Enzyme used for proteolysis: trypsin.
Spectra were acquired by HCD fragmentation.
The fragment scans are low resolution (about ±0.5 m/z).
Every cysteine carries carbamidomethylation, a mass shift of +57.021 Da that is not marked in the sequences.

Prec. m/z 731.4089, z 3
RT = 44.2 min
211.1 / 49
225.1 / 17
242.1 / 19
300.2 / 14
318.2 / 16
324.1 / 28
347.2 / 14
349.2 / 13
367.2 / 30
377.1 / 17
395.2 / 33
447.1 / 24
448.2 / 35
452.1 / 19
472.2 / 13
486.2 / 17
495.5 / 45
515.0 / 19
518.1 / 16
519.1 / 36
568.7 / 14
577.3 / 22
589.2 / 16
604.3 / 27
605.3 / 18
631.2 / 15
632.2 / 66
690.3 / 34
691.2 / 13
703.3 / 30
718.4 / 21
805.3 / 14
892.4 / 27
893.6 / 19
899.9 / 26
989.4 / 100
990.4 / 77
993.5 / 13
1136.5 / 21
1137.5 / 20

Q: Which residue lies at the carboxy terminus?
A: R, that is, arginine.

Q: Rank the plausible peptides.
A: VASHPLLKPIFPSDLTETAR, probability 0.99

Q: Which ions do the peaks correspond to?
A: 347.2 y3, 367.2 a4, 377.1 b4-18, 395.2 b4, 472.2 b9(2+), 495.5 y9(2+), 568.7 y10(2+), 577.3 y5, 690.3 y6, 691.2 y6 13C, 718.4 b7, 805.3 y7, 892.4 y8, 893.6 y8 13C, 899.9 y16(2+), 989.4 y9, 990.4 y9 13C, 1136.5 y10

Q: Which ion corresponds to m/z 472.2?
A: The identity of the m/z 472.2 peak is b9(2+): the first 9 residues (VASHPLLKP), charge 2+.

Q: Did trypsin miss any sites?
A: None present.